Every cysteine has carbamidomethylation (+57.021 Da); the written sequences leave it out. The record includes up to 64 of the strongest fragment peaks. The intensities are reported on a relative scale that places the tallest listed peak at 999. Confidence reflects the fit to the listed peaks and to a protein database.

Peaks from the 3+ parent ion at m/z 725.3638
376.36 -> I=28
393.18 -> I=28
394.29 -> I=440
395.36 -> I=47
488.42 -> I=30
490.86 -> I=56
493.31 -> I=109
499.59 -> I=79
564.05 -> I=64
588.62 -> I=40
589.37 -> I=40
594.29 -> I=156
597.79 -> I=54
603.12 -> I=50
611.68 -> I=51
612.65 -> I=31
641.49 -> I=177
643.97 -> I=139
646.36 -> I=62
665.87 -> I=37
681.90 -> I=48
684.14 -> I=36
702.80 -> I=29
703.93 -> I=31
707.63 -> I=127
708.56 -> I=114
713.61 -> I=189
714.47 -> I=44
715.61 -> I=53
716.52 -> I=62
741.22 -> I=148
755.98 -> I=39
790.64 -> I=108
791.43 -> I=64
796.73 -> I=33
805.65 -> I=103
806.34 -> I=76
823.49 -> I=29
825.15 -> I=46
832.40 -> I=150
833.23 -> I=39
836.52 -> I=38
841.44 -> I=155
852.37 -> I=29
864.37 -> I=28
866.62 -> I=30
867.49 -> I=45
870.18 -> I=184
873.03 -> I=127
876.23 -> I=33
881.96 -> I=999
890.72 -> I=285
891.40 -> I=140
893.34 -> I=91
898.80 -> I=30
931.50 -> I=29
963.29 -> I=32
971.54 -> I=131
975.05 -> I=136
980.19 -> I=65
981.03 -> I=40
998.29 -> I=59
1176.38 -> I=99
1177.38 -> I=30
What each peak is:
394.29,y4
493.31,y5 +V
594.29,y6 +T
741.22,y7 +F
998.29,y9 +QE
597.79,y11++ +PV
641.49,y12++ +S
805.65,y16++
898.80,y18++ +GE
564.05,b5
893.34,b9
1176.38,b12 +SPV
790.64,b15++ +QEF
841.44,b16++ +T
890.72,b17++ +V
852.37,y8-H2O
971.54,y19-H2O++
876.23,b9-NH3
643.97,b13-H2O++
832.40,b16-H2O++
881.96,b17-H2O++
870.18,y8 or y17++
395.36,y4 isotope
1177.38,b12 isotope
Call: ITYGETGGNSPVQEFTVPGSK(+6.02)
Chance of being right: 99%
Molecular formula: C89[13C]6H146N24O34 | Error: +2.8 ppm | Share of listed intensity explained: 62% | Protein match: Fibronectin (Fn1, P11276) | Species: Mus musculus | Observed mass: 2173.070 Da

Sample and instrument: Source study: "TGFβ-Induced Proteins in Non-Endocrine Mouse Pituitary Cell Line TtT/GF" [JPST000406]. The sample under study is from Mus musculus. The enzyme used for digestion was trypsin. The peptides were measured on LTQ Orbitrap. Fragment tolerance: 0.5 m/z.